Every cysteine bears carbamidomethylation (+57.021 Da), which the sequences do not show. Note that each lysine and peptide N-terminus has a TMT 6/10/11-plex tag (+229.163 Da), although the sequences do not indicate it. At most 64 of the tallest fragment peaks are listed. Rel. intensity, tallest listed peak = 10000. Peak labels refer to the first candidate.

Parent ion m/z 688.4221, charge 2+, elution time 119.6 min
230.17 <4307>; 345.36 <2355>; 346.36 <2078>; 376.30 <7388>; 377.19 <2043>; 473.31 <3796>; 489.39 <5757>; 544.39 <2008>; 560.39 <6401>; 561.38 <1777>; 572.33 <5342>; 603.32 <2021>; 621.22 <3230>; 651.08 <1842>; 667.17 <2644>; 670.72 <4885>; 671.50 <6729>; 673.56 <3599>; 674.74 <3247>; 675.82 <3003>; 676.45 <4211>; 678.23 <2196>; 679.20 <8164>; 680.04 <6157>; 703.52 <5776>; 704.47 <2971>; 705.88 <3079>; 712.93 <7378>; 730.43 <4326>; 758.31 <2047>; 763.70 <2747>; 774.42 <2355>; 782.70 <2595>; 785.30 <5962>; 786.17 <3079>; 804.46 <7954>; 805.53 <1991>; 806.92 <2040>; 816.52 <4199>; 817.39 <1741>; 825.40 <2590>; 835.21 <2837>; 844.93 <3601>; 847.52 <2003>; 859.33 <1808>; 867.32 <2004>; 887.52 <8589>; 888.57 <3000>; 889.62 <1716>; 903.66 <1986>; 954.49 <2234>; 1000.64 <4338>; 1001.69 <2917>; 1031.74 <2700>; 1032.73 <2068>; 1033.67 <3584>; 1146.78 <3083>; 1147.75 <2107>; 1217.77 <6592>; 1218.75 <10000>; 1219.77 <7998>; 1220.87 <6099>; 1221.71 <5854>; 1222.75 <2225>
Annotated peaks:
b1: 345.36
y1: 376.30
y1 iso1: 377.19
b2: 473.31
y2: 489.39
a3: 544.39
y3: 560.39
y3 iso1: 561.38
b3: 572.33
y4: 673.56
precursor-H2O²⁺: 679.20
b4: 703.52
b4 iso1: 704.47
y5: 804.46
y5 iso1: 805.53
b5: 816.52
b5 iso1: 817.39
b6: 887.52
b6 iso1: 888.57
y6: 903.66
b7: 1000.64
b7 iso1: 1001.69
y7: 1031.74
y7 iso1: 1032.73
Rank 1: DQVMLALK
Certainty: secure
Alternatives: nothing close
Modifications: only the fixed ones; Elemental formula: C56[13C]8H112N12[15N]2O16S; Error: -1.0 ppm; Explained intensity: 40%; From protein: Thyroid receptor-interacting protein 11 (TRIP11, Q15643); Organism: Homo sapiens; Neutral mass: 1374.830 Da

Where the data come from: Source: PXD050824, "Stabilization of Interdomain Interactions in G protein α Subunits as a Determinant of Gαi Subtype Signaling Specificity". The specimen is from Homo sapiens. Proteolysis: trypsin. Which instrument and fragmentation? Orbitrap Fusion and CID. Low-resolution MS/MS; allow 0.5 m/z on fragment masses.